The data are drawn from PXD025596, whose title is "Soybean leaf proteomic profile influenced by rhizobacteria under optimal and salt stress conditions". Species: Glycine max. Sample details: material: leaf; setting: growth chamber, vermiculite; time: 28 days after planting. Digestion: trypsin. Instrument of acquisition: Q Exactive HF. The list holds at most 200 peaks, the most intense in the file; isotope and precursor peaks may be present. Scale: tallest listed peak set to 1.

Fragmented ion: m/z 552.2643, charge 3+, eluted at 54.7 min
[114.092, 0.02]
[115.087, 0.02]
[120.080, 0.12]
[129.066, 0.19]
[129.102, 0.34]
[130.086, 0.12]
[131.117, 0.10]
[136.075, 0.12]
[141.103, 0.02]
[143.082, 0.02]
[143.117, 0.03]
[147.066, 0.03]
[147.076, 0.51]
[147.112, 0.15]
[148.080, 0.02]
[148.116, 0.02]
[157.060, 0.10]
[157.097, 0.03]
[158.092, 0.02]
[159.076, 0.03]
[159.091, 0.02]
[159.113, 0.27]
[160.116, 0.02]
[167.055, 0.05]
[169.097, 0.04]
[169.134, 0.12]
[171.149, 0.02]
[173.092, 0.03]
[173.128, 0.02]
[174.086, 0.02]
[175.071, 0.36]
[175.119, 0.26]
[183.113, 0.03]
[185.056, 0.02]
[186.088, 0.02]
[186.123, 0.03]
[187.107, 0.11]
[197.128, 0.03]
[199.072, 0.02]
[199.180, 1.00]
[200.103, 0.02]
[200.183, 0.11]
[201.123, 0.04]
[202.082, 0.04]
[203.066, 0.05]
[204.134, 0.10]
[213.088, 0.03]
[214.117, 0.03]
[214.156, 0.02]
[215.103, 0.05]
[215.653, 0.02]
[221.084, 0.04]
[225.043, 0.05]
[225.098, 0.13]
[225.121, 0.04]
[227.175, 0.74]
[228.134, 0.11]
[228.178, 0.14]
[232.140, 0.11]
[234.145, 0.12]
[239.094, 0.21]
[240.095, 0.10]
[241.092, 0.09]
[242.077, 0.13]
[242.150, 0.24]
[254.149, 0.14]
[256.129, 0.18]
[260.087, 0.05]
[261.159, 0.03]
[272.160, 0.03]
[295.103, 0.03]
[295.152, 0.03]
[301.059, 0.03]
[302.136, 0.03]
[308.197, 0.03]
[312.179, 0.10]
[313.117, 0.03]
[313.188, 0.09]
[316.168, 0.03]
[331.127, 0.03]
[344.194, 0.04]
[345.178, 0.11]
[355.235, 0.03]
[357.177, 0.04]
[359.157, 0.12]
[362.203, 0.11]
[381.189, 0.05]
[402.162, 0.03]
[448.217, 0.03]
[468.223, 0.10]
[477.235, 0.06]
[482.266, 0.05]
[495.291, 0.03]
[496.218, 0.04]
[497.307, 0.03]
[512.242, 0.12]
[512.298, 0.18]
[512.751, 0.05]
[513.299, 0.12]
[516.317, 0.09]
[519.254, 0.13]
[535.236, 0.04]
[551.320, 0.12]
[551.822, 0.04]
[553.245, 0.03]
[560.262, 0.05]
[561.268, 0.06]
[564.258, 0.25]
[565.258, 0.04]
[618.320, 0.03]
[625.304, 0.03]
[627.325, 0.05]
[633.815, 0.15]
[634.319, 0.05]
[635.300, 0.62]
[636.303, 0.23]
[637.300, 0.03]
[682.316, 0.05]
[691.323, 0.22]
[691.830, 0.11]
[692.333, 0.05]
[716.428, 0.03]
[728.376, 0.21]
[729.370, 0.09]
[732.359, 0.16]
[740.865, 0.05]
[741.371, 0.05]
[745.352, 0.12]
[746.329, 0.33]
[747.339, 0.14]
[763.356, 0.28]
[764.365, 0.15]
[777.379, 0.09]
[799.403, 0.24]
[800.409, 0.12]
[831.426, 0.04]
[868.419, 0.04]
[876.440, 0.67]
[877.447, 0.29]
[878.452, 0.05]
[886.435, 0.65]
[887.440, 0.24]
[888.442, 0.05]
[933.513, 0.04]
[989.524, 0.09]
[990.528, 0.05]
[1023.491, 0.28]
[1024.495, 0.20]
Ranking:
  SSVDSGVHSATDSLHR: 99%
Elemental formula: C66H107N23O27; Calculated monoisotopic mass: 1653.7707 Da; Mass error: +0.2 ppm; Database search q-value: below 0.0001; Protein: acylaminoacyl-peptidase (LOC100803600, A0A0R0HYJ0); Protein positions: 393-408; Organism: Glycine max; Order taken from the database: S5-V7, S13-L14
Labelled peaks: a2 at 147.076; a2 M+1 at 148.080; b2-H2O at 157.060; y1-NH3 at 158.092; b2 at 175.071; y1 at 175.119; internal DSG-H2O at 242.077; b3-H2O at 256.129; internal DSG at 260.087; y2-NH3 at 295.152; internal SVD at 302.136; y2 at 312.179; internal VDSG at 359.157; internal SGVH at 381.189; y9++ at 512.242; y4 at 512.298; y4 M+1 at 513.299; y12-NH3++ at 625.304; y5 at 627.325; y12++ at 633.815; y12++ M+1 at 634.319; y13-H2O++ at 682.316; y13++ at 691.323; y13++ M+1 at 691.830; y13++ M+2 at 692.333; y6 at 728.376; y14-NH3++ at 732.359; y14++ at 740.865; y14++ M+1 at 741.371; y7 at 799.403; y7 M+1 at 800.409; y8-H2O at 868.419; y8 at 886.435; y8 M+1 at 887.440; y8 M+2 at 888.442; y9 at 1023.491; y9 M+1 at 1024.495
Probable second peptide in the scan: ILLQASDQSK (2+), giving y1 at 147.112; b2 at 227.175; y2 at 234.145; y3 at 362.203; y5 at 564.258; y6 at 635.300; y7 at 763.356; y8 at 876.440; y9 at 989.524